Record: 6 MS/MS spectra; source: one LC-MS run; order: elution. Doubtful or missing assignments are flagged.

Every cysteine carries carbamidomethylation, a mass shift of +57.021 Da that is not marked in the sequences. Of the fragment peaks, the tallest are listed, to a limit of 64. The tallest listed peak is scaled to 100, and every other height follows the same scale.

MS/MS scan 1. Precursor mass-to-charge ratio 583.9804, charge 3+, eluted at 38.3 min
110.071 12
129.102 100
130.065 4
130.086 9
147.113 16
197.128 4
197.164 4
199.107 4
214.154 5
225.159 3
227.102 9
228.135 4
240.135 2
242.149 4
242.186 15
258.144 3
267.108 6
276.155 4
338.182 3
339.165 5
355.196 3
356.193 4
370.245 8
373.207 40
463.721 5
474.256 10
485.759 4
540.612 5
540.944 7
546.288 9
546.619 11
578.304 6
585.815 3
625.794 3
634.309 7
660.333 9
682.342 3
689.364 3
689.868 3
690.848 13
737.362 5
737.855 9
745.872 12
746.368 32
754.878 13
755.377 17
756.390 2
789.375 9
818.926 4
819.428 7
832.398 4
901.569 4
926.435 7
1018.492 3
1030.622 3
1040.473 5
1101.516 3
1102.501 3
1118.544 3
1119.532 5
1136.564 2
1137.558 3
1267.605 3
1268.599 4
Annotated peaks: y1 147.11 | y2 276.16 | y3 373.21 | y4 474.26 | y5 660.33 | y6 789.38 | y7 926.44 | y7^2 463.72 | y8 1040.47 | y10 1267.61 | y10^2 634.31 | y11^2 690.85 | y12^2 754.88 | y13^2 818.93 | y13^3 546.29 | b2 242.19 | b3 370.25 | b11^2 689.36 | y1-18 129.10 | y1-17 130.09 | y2-18 258.14 | y3-18 355.20 | y10-17^2 625.79 | y12-18^2 745.87 | y12-17^2 746.37 | b2-17 225.16 | p-17^3 578.30 | int TP 199.11 | int QL-28 214.15 | int PE 227.10 | int LN 228.14 | int QL 242.15 | int HE 267.11 | int QLN 356.19 | H immonium 110.07 | y13^3 isotope 546.62 | b11^2 isotope 689.87 | y12^2 isotope 755.38 | y13^2 isotope 819.43 | y10 isotope 1268.60
ID: LKQLNLNHEWTPEK
Est. probability: 0.99

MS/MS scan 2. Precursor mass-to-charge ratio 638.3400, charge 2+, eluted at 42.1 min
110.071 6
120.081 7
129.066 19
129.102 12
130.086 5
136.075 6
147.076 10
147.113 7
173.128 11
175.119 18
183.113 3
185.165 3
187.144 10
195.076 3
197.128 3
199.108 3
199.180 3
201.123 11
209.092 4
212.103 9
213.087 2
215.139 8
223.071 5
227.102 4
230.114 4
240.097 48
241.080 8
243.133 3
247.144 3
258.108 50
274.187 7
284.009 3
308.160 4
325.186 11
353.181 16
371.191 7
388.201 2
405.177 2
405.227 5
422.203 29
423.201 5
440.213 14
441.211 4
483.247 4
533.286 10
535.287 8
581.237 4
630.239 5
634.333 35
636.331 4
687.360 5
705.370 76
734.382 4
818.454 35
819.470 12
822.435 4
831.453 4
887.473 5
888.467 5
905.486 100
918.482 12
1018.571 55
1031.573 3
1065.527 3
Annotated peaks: y1 175.12 | y2 274.19 | y3 405.23 | y4 533.29 | y5 634.33 | y6 705.37 | y7 818.45 | y8 905.49 | y9 1018.57 | b2 258.11 | b3 371.19 | y3-17 388.20 | y6-18 687.36 | y8-18 887.47 | y8-17 888.47 | b2-18 240.10 | b2-17 241.08 | b3-18 353.18 | b4-18 440.21 | a2 230.11 | int IS-28 173.13 | int IS-18 183.11 | int IS 201.12
ID: Q(deam)QISLATQMVR
Est. probability: 0.85
Other candidates: QQ(deam)ISLATQMVR [0.10]

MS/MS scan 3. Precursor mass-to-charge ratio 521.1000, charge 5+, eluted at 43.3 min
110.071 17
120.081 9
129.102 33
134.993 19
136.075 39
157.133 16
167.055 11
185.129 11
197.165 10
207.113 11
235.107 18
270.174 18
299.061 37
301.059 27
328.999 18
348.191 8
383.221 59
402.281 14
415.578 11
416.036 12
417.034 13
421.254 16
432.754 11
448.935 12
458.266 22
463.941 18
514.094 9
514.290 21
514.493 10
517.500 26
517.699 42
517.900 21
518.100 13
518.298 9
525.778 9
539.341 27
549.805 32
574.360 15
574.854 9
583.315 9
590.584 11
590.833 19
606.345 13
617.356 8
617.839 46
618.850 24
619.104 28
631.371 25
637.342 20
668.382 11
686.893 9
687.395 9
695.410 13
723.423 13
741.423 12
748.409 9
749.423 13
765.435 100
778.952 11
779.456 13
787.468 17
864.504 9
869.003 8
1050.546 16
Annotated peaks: y3 402.28 | y4 539.34 | y4^2 270.17 | y5 668.38 | y6 765.44 | y6^2 383.22 | y7 864.50 | y7^2 432.75 | y8^2 514.29 | y9^2 549.81 | y10^2 606.35 | b9^2 574.36 | b10^3 421.25 | b11^2 695.41 | b11^3 463.94 | b13^2 787.47 | b14^2 869.00 | y1-18 129.10 | y6-17 748.41 | b11-17^2 686.89 | b13-17^2 778.95 | p-17^5 517.50 | int IA-28 157.13 | int IA 185.13 | int AY-28 207.11 | int AY 235.11 | int IAY 348.19 | H immonium 110.07 | Y immonium 136.08 | p-17^5 isotope 517.70 | p-17^5 2nd isotope 517.90 | p-17^5 3rd isotope 518.10 | b11-17^2 isotope 687.40 | b13-17^2 isotope 779.46
ID: KLVTLRLWHNQIAYVPEHVRK at M+1
Est. probability: 0.85
Other candidates: none of these [0.15]

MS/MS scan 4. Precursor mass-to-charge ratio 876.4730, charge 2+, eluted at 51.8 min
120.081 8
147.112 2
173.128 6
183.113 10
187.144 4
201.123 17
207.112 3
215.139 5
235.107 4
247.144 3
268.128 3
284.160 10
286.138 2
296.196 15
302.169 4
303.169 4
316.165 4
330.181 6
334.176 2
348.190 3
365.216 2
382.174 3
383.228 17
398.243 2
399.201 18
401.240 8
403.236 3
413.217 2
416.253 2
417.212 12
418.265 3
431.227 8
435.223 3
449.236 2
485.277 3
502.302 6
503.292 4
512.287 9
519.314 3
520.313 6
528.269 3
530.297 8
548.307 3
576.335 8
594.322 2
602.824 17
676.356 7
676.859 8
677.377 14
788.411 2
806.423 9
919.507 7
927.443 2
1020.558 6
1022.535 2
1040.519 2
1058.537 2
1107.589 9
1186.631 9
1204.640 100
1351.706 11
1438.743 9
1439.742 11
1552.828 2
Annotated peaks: y1 147.11 | y4 418.27 | y5 519.31 | y6 576.34 | y7 677.38 | y8 806.42 | y9 919.51 | y10 1020.56 | y11 1107.59 | y12 1204.64 | y12^2 602.82 | y13 1351.71 | y13^2 676.36 | y14 1438.74 | b2 201.12 | b4 401.24 | b5 548.31 | y8-18 788.41 | y12-18 1186.63 | b2-18 183.11 | b3-18 296.20 | b4-18 383.23 | b5-18 530.30 | b10-17 1058.54 | a2 173.13 | a5 520.31 | int TL-28 187.14 | int SF-28 207.11 | int TL 215.14 | int SF 235.11 | int PST-18 268.13 | int TLS-18 284.16 | int PST 286.14 | int TLS 302.17 | int LSF-18 330.18 | int LSF 348.19 | int TLSF 449.24 | int PSTLQ(deam) 528.27 | F immonium 120.08 | y13^2 isotope 676.86 | y14 isotope 1439.74
ID: VTLSFPSTLQ(deam)TGTGTLK
Est. probability: 0.99

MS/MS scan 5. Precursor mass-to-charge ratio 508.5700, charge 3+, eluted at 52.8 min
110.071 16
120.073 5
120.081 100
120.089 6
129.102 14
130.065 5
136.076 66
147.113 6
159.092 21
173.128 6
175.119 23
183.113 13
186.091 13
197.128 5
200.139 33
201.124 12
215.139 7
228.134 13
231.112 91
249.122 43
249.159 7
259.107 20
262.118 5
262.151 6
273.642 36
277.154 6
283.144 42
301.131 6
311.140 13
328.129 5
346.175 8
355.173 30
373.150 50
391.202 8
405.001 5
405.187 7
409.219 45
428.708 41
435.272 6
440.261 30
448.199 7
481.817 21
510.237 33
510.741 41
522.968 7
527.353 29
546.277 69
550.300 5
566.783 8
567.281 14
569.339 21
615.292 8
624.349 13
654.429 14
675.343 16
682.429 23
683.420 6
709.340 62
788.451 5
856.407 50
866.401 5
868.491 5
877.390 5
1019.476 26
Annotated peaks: y1 175.12 | y2 262.15 | y3 409.22 | y4 546.28 | y4^2 273.64 | y5 709.34 | y5^2 355.17 | y6 856.41 | y6^2 428.71 | y7 1019.48 | y7^2 510.24 | y8^2 566.78 | y9-18^2 615.29 | b2-18 259.11 | a2 249.12 | int LY-28 249.16 | int LY 277.15 | int YF-28 283.14 | int YH 301.13 | int YF 311.14 | int FYH 448.20 | H immonium 110.07 | F immonium 120.08 | Y immonium 136.08 | y7^2 isotope 510.74
ID: EFN(deam)LYFYHFSR
Est. probability: 0.60
Other candidates: EFNLYFYHFSR at M+1 [0.40]

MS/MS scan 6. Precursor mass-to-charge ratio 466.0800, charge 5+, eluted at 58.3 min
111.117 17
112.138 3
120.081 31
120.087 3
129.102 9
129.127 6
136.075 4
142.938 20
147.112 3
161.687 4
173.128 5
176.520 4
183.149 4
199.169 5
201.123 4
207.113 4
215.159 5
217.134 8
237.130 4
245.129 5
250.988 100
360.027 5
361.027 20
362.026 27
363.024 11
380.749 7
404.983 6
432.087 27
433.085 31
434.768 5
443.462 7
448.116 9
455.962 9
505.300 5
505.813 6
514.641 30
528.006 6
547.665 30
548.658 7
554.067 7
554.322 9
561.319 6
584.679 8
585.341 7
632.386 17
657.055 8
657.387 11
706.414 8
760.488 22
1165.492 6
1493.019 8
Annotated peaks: y1 147.11 | y5 632.39 | y6 760.49 | y6^2 380.75 | y8^2 505.81 | y12^3 514.64 | y13^3 547.67 | y16^3 657.06 | y18^5 443.46 | y1-18 129.10 | y9-18^2 554.32 | a2 183.15 | F immonium 120.08 | y16^3 isotope 657.39
ID: LPFSLQVFLRDHLKVMRVK
Est. probability: 0.90

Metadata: Origin (species): Homo sapiens. The digest was prepared with trypsin. Fragmentation was carried out by HCD.